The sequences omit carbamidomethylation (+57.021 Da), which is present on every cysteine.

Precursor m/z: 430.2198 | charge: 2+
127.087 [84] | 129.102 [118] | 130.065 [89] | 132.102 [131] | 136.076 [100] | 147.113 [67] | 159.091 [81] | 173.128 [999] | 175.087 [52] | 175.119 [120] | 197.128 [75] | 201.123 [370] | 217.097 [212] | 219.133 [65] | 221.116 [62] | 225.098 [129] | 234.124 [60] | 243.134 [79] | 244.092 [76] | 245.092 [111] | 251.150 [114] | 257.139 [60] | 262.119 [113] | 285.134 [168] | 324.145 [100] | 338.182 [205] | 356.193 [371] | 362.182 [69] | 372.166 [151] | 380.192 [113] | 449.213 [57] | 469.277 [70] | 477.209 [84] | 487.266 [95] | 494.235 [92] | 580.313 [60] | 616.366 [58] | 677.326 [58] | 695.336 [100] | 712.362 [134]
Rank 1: FNEIHSL (confidence 99%)
Modified residues: none
Elemental formula: C39H58N10O12
Calculated monoisotopic mass: 858.4236 Da
Error: +1.7 ppm
Cleavages seen: 6 of 6
Specificity: one end was not made by the enzyme
Order taken from the database: none
Peaks accounted for: y1 = 132.102 | y2 = 219.133 | y3 = 356.193 | y4 = 469.277 | y6 = 712.362 | b2 = 262.119 | y2-H2O = 201.123 | y3-H2O = 338.182 | y5-H2O = 580.313 | y6-NH3 = 695.336 | b2-NH3 = 245.092 | a2 = 234.124 | internal-EIH-H2O = 362.182 | internal-EIH = 380.192 | internal-NEIH = 494.235

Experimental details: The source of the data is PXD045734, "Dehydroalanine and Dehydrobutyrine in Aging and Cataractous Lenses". The sample was sourced from Homo sapiens. Conditions of this sample: material: lens fiber cells; extract: urea-insoluble fraction; lens region: inner nucleus. Digestion: trypsin. Instrument and fragmentation method: Q Exactive, HCD.